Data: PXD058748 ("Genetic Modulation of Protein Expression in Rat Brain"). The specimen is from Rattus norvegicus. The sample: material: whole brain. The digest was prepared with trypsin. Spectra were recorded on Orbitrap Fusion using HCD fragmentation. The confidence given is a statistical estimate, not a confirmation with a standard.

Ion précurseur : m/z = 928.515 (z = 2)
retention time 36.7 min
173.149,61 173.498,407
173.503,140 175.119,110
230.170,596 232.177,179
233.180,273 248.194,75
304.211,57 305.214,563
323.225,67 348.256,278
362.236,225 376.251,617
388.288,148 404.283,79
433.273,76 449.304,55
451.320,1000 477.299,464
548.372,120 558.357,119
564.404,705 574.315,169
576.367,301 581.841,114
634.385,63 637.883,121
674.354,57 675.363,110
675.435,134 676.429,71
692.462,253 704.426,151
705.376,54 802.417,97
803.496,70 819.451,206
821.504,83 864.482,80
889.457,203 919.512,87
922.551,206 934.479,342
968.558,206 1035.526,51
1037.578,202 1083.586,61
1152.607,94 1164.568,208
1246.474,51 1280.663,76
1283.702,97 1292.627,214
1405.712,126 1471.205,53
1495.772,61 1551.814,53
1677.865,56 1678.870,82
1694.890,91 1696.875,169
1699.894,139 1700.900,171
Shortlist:
#1 [+304.2071]-ATVQDDTEQLK[+304.2071], probability 0.99
Monoisotopic mass: 1855.0184 Da; Bond coverage: 10 of 10; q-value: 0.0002; Source protein: Activity-dependent neuroprotector homeobox protein (Adnp, Q9JKL8); Species: Rattus norvegicus; Observed mass: 1855.015 Da; Stretches of unproven order: none
Annotation:
m/z 451.320: y1
m/z 564.404: y2
m/z 376.251: b1
m/z 305.214: tag ion
m/z 477.299: b2
m/z 934.479: b6
m/z 576.367: b3
m/z 348.256: a1
m/z 692.462: y3
m/z 1292.627: b9
m/z 1164.568: b8
m/z 922.551: y5
m/z 819.451: b5
m/z 1037.578: y6
m/z 704.426: b4
m/z 675.435: y3-NH3
m/z 1405.712: b10
m/z 548.372: a3
m/z 558.357: b3-H2O
m/z 1152.607: y7
m/z 919.512: precursor-H2O++
m/z 821.504: y4
m/z 1280.663: y8
m/z 676.429: a4
m/z 803.496: y4-H2O
m/z 449.304: a2
m/z 1035.526: b7